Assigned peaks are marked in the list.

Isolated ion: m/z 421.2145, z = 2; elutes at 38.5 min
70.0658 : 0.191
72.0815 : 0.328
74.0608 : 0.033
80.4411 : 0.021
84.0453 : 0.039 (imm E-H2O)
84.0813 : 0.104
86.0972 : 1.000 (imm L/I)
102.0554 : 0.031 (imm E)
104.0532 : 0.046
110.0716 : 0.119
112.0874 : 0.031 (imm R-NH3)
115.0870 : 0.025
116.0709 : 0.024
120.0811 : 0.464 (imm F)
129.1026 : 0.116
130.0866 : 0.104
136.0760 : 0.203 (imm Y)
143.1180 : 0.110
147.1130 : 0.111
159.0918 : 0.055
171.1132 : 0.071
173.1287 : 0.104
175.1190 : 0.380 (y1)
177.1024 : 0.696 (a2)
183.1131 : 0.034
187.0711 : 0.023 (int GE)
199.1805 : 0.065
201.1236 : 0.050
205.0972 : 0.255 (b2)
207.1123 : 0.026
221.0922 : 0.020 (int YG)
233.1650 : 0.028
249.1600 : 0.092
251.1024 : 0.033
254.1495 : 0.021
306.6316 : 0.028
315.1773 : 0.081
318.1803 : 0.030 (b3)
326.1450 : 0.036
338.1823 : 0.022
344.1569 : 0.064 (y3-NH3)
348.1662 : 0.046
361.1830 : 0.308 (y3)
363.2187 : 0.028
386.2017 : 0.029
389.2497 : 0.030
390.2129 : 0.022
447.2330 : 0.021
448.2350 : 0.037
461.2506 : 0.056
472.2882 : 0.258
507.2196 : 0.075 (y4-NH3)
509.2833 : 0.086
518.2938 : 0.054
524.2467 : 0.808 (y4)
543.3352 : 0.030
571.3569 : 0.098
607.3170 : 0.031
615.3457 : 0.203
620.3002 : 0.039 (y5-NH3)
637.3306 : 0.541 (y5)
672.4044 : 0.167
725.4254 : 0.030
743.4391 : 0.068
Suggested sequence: GFLYGER (prob. 0.45); GFIYGER (prob. 0.45)
I/L variants: identical fragment masses.
Precursor neutral mass: 840.414 Da

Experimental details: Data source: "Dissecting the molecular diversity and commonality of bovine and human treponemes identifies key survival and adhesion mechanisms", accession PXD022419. Sample details: organism: Treponema phagedenis; material: cell pellet. The protease here was trypsin. The experiment used Q Exactive as its mass spectrometer.